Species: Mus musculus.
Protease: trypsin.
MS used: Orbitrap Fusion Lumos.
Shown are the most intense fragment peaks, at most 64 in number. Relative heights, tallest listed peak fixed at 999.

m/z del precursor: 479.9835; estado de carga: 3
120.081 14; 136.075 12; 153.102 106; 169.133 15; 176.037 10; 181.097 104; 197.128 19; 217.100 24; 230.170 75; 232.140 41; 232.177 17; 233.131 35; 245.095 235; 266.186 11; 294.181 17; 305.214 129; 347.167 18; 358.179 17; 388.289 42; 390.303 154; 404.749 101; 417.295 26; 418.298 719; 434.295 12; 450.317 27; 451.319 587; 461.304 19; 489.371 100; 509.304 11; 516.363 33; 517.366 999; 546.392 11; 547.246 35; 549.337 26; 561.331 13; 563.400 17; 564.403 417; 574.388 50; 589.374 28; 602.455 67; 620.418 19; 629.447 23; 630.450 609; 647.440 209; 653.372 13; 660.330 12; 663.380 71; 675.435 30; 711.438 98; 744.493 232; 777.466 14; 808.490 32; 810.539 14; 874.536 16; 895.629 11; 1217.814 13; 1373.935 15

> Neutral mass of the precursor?
The calculation (m/z − 1.00728) × 3 returns 1436.929 Da.

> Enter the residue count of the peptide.
7 residues.

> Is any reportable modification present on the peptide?
Yes. The peptide carries the following: a TMTpro tag on the N-terminus, oxidation on M5 and a TMTpro tag on K7.

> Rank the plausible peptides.
[TMTpro]-LVLPM[Oxidation]IK[TMTpro]
Conf.: very high, 99%

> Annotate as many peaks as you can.
217.100: internal-PM[Oxidation]-CO | 245.095: internal-PM[Oxidation] | 305.214: whole tag | 358.179: internal-LPM[Oxidation] | 390.303: a1+ | 404.749: y4++ | 418.298: b1+ | 434.295: y1-NH3+ | 451.319: y1+ | 489.371: a2+ | 517.366: b2+ | 546.392: y2-H2O+ | 564.403: y2+ | 602.455: a3+ | 630.450: b3+ | 647.440: y3-CH4SO+ | 711.438: y3+ | 744.493: y4-CH4SO+ | 808.490: y4+ | 810.539: b5-CH4SO+ | 874.536: b5+

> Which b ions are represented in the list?
b1, b2, b3 and b5.

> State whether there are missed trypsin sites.
No site was missed.

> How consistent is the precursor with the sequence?
The theoretical m/z is 479.9835, which gives an error of +0.1 ppm.

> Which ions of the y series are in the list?
y1, y2, y3 and y4.